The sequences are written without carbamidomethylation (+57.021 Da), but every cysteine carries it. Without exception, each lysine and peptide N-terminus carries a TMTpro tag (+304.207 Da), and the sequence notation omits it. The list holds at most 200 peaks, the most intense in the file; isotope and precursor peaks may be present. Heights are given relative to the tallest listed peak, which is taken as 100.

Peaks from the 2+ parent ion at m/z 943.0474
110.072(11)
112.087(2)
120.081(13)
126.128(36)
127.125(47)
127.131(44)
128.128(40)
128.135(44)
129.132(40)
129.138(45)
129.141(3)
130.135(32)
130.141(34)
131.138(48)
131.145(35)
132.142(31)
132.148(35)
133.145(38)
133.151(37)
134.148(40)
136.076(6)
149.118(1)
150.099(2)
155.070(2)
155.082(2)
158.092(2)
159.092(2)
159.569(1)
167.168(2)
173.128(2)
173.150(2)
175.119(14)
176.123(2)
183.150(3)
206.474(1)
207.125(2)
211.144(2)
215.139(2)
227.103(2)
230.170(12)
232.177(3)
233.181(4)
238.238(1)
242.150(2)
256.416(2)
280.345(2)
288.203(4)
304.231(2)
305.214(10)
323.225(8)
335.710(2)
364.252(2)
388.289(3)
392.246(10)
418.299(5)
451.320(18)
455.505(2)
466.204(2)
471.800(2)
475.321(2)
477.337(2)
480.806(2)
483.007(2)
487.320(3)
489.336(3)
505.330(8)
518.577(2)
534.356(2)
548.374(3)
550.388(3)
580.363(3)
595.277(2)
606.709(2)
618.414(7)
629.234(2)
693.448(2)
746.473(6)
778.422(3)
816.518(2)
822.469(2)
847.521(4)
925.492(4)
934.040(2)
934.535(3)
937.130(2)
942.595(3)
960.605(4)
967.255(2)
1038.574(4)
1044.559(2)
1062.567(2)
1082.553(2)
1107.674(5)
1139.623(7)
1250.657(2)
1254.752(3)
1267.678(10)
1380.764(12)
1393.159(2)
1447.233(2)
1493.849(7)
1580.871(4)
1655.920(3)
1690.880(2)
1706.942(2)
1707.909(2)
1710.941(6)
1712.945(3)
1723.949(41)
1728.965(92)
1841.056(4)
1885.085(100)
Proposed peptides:
  SLLQTLFFTNQLR (prob. 0.99)
Mods: only the fixed ones; Explained intensity: 74%; Bond coverage: 10 of 12; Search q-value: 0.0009; Source protein: Ubiquitin carboxyl-terminal hydrolase 7 (USP7, A0A9F3W0C3); Protein positions: 180-192; Species: Python bivittatus; Residues whose order the peaks leave open: T9-Q11
Identified fragments: 175.119 [y1 +R], 288.203 [y2 +L], 778.422 [y6], 925.492 [y7 +F], 1038.574 [y8 +L], 1139.623 [y9 +T], 1267.678 [y10 +Q], 1380.764 [y11 +L], 1493.849 [y12 +L], 392.246 [b1 +S], 505.330 [b2 +L], 618.414 [b3 +L], 746.473 [b4 +Q], 847.521 [b5 +T], 960.605 [b6 +L], 1107.674 [b7 +F], 1254.752 [b8 +F], 158.092 [y1-NH3], 1250.657 [y10-NH3], 487.320 [b2-H2O], 1580.871 [b11-NH3], 364.252 [a1], 477.337 [a2], 934.040 [p-H2O++], 934.535 [p-NH3++], 1885.085 [p], 112.087 [R-NH3 immonium], 120.081 [F immonium], 305.214 [whole tag], 126.128 [reporter ion], 127.125 [reporter ion], 127.131 [reporter ion], 128.128 [reporter ion], 128.135 [reporter ion], 129.132 [reporter ion], 129.138 [reporter ion], 129.141 [reporter ion], 130.135 [reporter ion], 130.141 [reporter ion], 131.138 [reporter ion], 131.145 [reporter ion], 132.142 [reporter ion], 132.148 [reporter ion], 133.145 [reporter ion], 133.151 [reporter ion], 134.148 [reporter ion], 176.123 [y1 iso1]

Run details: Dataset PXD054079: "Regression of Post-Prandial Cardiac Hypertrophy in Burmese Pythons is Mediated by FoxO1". The sample analysed here came from Python bivittatus. Sample conditions: material: heart ventricle tissue; mixed: pooled feeding timepoints (TMT multiplex). Peptides were produced with trypsin as the protease. Acquired on Q Exactive HF-X. Charge deconvolution was applied to those fragments whose charge was readable.